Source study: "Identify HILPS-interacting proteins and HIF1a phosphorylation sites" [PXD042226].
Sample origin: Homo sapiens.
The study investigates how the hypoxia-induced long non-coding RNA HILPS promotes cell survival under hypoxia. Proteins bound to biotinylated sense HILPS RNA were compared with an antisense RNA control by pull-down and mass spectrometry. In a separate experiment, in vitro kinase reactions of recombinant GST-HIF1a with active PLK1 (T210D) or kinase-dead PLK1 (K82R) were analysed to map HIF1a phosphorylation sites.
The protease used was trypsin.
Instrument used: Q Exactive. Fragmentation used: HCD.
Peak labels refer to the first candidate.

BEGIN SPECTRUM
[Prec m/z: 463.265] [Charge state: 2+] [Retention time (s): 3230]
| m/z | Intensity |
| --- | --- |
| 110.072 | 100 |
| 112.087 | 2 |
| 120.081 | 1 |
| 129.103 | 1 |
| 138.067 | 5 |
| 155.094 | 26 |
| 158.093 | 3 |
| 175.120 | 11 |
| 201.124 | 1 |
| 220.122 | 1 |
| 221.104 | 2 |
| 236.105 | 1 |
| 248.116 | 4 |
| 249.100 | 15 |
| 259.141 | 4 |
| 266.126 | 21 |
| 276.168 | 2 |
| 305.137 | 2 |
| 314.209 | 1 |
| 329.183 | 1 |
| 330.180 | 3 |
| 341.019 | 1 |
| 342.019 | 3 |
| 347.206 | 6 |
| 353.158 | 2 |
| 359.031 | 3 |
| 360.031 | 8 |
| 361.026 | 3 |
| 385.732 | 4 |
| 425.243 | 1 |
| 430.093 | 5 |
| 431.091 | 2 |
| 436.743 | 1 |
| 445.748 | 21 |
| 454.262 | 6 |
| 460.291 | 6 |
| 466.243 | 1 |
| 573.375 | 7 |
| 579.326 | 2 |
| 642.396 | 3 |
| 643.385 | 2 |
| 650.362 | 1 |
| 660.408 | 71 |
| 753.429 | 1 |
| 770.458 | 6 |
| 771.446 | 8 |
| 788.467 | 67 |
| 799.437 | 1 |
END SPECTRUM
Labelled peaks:
175.120	y1 +R
276.168	y2 +T
347.206	y3 +A
460.291	y4 +L
573.375	y5 +L
660.408	y6 +S
788.467	y7 +Q
266.126	b2 +HQ
353.158	b3 +S
466.243	b4 +L
579.326	b5 +L
650.362	b6 +A
158.093	y1-NH3
259.141	y2-NH3
330.180	y3-NH3
642.396	y6-H2O
643.385	y6-NH3
770.458	y7-H2O
771.446	y7-NH3
385.732	y7-H2O(2+)
248.116	b2-H2O
249.100	b2-NH3
454.262	parent-H2O(2+)
201.124	internal-SL
314.209	internal-SLL
329.183	internal-QSL
110.072	imm(H)
112.087	imm(R-NH3)
Proposed peptides:
- HQSLLATR: firm
PTMs: none | From protein: Pyruvate carboxylase, mitochondrial (PC, P11498) | Observed mass: 924.515 Da | Peptide ends: one end was not made by the enzyme